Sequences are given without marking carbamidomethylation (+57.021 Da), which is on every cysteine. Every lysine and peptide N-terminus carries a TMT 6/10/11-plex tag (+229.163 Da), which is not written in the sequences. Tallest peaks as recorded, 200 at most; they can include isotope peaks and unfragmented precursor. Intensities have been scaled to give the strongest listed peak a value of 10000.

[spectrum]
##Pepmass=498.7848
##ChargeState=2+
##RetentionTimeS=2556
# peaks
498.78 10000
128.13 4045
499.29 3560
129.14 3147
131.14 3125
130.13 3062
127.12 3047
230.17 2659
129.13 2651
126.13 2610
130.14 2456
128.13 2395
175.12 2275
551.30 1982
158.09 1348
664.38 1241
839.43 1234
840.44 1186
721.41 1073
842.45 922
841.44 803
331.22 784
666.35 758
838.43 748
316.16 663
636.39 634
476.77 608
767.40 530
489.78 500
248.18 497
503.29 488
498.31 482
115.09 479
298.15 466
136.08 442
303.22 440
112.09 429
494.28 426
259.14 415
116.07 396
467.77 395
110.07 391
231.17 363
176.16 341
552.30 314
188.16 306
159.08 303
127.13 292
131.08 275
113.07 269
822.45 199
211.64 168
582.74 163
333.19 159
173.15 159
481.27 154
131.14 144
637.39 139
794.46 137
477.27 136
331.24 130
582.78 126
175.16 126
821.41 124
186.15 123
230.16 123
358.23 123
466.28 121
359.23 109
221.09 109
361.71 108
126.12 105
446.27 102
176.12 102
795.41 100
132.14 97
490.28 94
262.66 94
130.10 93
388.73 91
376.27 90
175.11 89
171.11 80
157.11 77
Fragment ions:
- 175.12: y1
- 333.19: y3
- 446.27: y4
- 503.29: y5
- 666.35: y6
- 331.22: b1
- 494.28: b2
- 551.30: b3
- 664.38: b4
- 721.41: b5
- 822.45: b6
- 157.11: y1-H2O
- 158.09: y1-NH3
- 259.14: y2-NH3
- 316.16: y3-NH3
- 303.22: a1
- 466.28: a2
- 636.39: a4
- 794.46: a6
- 489.78: prec-H2O++
- 498.78: prec++
- 131.08: int(GT-CO)
- 159.08: int(GT)
- 171.11: int(GL)
- 221.09: int(YG)
- 112.09: imm R-NH3
- 136.08: imm Y
- 230.17: intact tag
- 126.12: reporter ion
- 126.13: reporter ion
- 127.12: reporter ion
- 127.13: reporter ion
- 128.13: reporter ion
- 128.13: reporter ion
- 129.13: reporter ion
- 129.14: reporter ion
- 130.13: reporter ion
- 130.14: reporter ion
- 131.14: reporter ion
- 131.14: reporter ion
- 132.14: reporter ion iso1
- 176.12: y1 iso1
- 231.17: intact tag iso1
- 490.28: prec-H2O++ iso1
- 499.29: prec++ iso1
- 552.30: b3 iso1
Proposed peptides:
1) TYGLGTR, probability 99%
Modified residues: only the fixed ones
Calculated monoisotopic mass: 995.5603 Da
Precursor mass error: -5.3 ppm
Explained intensity: 83%
Bond coverage: 6 of 6
From protein: Leucine--tRNA ligase, cytoplasmic (Lars1, Q8BMJ2)
Residues: 578-584
Taxon: Mus musculus
Observed mass: 995.555 Da

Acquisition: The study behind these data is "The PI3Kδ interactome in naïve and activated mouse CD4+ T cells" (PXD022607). The sample was prepared from Mus musculus. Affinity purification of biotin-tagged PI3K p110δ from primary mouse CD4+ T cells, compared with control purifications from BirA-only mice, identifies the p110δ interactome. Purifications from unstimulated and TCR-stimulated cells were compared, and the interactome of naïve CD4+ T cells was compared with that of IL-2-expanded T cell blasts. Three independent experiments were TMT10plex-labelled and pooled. Experimental condition: material: CD4+ T cell blasts; extract: streptavidin affinity purification; mixed: p110δ-AviTag vs control pull-down, unstimulated vs TCR-stimulated. Proteolytic enzyme: trypsin. Spectra from Q Exactive Plus, fragmentation method HCD.